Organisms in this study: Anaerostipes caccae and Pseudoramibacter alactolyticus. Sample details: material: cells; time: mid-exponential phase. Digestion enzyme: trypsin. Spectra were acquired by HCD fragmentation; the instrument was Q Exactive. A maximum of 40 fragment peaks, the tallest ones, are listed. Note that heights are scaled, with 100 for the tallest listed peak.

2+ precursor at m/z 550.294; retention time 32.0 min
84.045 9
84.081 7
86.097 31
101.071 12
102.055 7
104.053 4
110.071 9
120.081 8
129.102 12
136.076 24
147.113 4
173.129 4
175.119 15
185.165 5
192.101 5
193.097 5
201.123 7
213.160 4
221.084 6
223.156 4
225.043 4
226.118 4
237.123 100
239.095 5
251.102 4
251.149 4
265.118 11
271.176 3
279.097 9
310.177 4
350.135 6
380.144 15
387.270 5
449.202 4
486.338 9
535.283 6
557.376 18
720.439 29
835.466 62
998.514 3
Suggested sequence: TYDYAVVLR (near certain)
Intensity explained: 73%
Cleavages seen: 6 of 8
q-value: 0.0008
Measured neutral mass: 1098.573 Da
Order taken from the database: T1-Y2, V7-L8
Fragment annotation:
84.045 9 ?
84.081 7 ?
86.097 31 imm(L/I)
101.071 12 ?
102.055 7 ?
104.053 4 ?
110.071 9 ?
120.081 8 ?
129.102 12 ?
136.076 24 imm(Y)
147.113 4 ?
173.129 4 ?
175.119 15 y1+
185.165 5 VL-CO internal
192.101 5 ?
193.097 5 ?
201.123 7 ?
213.160 4 VL internal
221.084 6 ?
223.156 4 ?
225.043 4 ?
226.118 4 ?
237.123 100 a2+
239.095 5 ?
251.102 4 YD-CO internal
251.149 4 ?
265.118 11 b2+
271.176 3 y2-NH3+
279.097 9 YD internal
310.177 4 ?
350.135 6 DYA internal
380.144 15 b3+
387.270 5 y3+
449.202 4 DYAV internal
486.338 9 y4+
535.283 6 ?
557.376 18 y5+
720.439 29 y6+
835.466 62 y7+
998.514 3 ?